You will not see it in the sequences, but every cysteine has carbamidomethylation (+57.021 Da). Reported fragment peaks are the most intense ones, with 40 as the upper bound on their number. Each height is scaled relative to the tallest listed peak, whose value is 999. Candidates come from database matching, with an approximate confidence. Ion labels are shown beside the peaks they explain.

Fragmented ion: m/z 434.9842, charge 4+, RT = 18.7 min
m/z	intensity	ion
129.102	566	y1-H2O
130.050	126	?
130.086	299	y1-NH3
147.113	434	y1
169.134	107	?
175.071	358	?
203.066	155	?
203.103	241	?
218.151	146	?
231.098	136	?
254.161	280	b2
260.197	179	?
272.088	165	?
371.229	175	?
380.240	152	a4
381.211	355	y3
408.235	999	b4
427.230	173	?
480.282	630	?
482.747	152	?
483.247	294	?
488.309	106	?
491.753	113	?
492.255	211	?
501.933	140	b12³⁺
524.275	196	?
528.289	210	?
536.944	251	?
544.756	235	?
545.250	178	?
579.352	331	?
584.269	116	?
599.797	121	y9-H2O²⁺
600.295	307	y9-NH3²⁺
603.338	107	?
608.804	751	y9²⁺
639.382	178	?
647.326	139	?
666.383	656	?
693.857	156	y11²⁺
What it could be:
  RPPGICERPHRFSK [0.99]
Mods: only the fixed ones
Formula: C75H121N27O19S
Theoretical neutral mass: 1735.9053 Da
Error: +1.4 ppm
Matched intensity: 43%
From protein: Lysine-specific demethylase 2B (KDM2B, Q8NHM5)
Residues: 986-999
Observed mass: 1735.908 Da
Order taken from the database: R1-P2, C6-R11

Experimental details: Species of origin: Homo sapiens. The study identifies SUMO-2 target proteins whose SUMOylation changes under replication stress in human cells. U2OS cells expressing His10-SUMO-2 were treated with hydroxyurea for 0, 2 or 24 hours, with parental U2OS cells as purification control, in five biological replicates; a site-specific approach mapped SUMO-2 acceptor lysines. Conditions of this sample: strain: U2OS; treatment: hydroxyurea; time: 24 h; extract: His10-SUMO-2 conjugate purification (denaturing). Cleaved with trypsin. Fragment ions were generated by HCD.